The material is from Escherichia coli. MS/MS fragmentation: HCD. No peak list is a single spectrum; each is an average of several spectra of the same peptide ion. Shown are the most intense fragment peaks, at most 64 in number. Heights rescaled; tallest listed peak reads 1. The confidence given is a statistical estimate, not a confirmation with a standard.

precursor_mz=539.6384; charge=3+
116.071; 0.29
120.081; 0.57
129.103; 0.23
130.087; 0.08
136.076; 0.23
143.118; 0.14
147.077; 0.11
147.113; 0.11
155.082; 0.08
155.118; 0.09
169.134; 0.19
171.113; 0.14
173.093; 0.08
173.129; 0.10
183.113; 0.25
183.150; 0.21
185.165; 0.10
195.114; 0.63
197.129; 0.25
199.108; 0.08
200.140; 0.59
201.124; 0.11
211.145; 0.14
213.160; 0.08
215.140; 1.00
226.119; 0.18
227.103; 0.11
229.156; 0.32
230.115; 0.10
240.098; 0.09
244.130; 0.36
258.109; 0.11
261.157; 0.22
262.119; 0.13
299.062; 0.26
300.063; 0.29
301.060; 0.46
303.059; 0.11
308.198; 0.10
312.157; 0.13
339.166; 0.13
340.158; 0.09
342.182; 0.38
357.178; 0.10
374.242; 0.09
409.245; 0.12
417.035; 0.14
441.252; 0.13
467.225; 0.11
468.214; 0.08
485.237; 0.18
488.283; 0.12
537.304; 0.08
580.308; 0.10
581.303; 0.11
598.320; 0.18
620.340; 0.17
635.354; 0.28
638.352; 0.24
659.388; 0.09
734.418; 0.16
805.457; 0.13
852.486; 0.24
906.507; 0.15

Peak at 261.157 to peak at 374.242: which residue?
The spacing comes out at 113.085. That corresponds to leucine or isoleucine (L/I), residue mass 113.084.

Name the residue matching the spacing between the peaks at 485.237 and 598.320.
The distance between the peaks is 113.083, which fits the residue mass of leucine or isoleucine (L/I), 113.084.

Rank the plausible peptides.
QVEQILTAVFNINK
Confidence: firm, 98%

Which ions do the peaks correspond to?
120.081 immonium F | 129.103 y1-18 | 130.087 y1-17 | 147.113 y1 | 200.140 a2 | 244.130 y2-17 | 261.157 y2 | 339.166 b3-18 | 342.182 internal NIN | 357.178 b3 | 374.242 y3 | 467.225 b4-18 | 468.214 b4-17 | 485.237 b4 | 488.283 y4 | 580.308 b5-18 | 581.303 b5-17 | 598.320 b5 | 635.354 y5 | 734.418 y6 | 805.457 y7 | 906.507 y8

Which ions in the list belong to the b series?
b3, b4 and b5.

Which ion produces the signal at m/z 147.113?
m/z 147.113 represents y1, namely the last residue (K), charge 1+.

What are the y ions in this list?
y1, y2, y3, y4, y5, y6, y7 and y8.